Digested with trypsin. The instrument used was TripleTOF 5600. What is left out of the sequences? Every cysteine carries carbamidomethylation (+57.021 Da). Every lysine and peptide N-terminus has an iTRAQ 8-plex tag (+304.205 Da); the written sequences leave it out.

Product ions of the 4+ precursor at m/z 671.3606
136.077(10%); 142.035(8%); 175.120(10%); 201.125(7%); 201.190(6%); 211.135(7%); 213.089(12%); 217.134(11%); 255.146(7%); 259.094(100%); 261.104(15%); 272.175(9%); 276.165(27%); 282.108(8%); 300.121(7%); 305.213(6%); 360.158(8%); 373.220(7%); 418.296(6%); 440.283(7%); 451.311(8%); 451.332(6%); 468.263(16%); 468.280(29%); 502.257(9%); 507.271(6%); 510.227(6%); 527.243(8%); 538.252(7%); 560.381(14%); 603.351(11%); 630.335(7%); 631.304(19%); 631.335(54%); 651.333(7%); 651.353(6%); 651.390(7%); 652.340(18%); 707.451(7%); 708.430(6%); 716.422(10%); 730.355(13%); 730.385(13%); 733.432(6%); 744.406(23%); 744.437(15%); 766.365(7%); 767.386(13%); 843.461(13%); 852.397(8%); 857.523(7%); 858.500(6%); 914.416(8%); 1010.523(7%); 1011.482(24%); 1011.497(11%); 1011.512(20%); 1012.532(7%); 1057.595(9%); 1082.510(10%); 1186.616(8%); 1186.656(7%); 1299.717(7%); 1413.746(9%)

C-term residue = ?
R, that is, arginine.

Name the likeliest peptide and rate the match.
1) YYILPDSLNLETLLVEETPR: 99%

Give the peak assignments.
175.120 y1 | 272.175 y2 | 373.220 y3 | 502.257 y4 | 631.304 y5 | 730.385 y6 | 843.461 y7 | 1057.595 y9 | 1186.616 y10 | 1299.717 y11 | 1413.746 y12 | 468.280 b1 | 631.335 b2 | 744.437 b3 | 857.523 b4 | 255.146 y2-NH3 | 440.283 a1 | 603.351 a2 | 716.422 a3 | 282.108 PDS-H2O internal | 300.121 PDS internal | 136.077 imm. Y | 305.213 tag ion